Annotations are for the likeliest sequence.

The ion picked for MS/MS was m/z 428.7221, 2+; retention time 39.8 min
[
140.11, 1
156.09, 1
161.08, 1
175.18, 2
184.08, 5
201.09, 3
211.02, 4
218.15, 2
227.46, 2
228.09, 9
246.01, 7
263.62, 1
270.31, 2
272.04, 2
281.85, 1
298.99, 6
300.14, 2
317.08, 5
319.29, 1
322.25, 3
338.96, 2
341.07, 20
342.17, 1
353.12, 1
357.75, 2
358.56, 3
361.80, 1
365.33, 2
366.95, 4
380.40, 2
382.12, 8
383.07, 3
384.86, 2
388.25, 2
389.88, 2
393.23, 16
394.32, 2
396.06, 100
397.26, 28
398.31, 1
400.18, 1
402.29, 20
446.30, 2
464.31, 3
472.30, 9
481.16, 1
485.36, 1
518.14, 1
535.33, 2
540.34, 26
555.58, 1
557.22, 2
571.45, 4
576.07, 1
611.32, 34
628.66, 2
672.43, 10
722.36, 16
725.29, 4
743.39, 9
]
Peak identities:
175.18,y1 +R
322.25,y2 +F
393.23,y3 +A
540.34,y4 +F
611.32,y5 +A
246.01,b2 +(cam)-ST
317.08,b3 +A
464.31,b4 +F
228.09,b2-H2O
298.99,b3-H2O
394.32,y3 isotope
Interpretation: (cam)-STAFAFR - 65%

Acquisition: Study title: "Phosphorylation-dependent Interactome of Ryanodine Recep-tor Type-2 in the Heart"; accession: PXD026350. The origin of the sample is Mus musculus. Experimental condition: material: heart ventricle lysate. The peptides result from digestion with trypsin. Spectra from LTQ Orbitrap Discovery, fragmentation method CID. Low-resolution MS/MS; allow 0.5 m/z on fragment masses.